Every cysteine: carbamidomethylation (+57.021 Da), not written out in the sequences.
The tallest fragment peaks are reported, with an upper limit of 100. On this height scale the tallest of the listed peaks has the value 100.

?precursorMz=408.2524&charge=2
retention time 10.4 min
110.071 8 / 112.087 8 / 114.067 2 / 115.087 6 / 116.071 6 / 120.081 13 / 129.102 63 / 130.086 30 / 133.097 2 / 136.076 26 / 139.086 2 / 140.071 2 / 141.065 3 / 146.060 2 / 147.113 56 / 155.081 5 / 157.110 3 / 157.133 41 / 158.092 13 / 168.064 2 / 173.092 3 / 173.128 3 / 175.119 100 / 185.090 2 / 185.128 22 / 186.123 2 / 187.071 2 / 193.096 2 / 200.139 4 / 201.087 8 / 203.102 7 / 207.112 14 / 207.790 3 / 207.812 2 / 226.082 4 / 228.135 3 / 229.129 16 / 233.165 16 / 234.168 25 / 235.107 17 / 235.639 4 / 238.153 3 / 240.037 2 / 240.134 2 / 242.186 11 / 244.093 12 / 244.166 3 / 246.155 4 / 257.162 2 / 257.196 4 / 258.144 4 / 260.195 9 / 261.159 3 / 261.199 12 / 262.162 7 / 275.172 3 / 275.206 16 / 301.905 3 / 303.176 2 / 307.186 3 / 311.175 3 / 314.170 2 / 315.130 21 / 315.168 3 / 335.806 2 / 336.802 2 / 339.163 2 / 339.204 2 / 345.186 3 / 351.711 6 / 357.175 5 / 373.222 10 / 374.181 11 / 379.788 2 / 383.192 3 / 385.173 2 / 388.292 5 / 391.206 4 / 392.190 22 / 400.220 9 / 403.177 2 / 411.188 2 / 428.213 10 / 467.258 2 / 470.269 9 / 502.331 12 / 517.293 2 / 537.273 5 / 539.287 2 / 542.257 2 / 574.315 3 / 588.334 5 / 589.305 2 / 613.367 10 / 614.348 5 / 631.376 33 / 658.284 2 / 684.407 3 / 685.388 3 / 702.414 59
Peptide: LAENLKK
Match confidence: confident, 99%
Mods: none
Molecular formula: C36H66N10O11
Precursor mass error: -1.2 ppm
Cleavages seen: 6 of 6
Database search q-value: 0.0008
Neutral mass: 814.490 Da
Residues whose order the peaks leave open: none
Annotation:
129.10 → y1-H2O
130.09 → y1-NH3
147.11 → y1
157.13 → a2
185.13 → b2
257.20 → y2-H2O
275.21 → y2
307.19 → y5-H2O++
314.17 → b3
315.13 → internal AEN
339.16 → internal ENL-H2O
351.71 → y6++
357.18 → internal ENL
388.29 → y3
400.22 → a4
411.19 → b4-NH3
428.21 → b4
502.33 → y4
613.37 → y5-H2O
614.35 → y5-NH3
631.38 → y5
684.41 → y6-H2O
685.39 → y6-NH3
702.41 → y6

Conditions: Proteins were cut into peptides with trypsin. Setup: Q Exactive, HCD.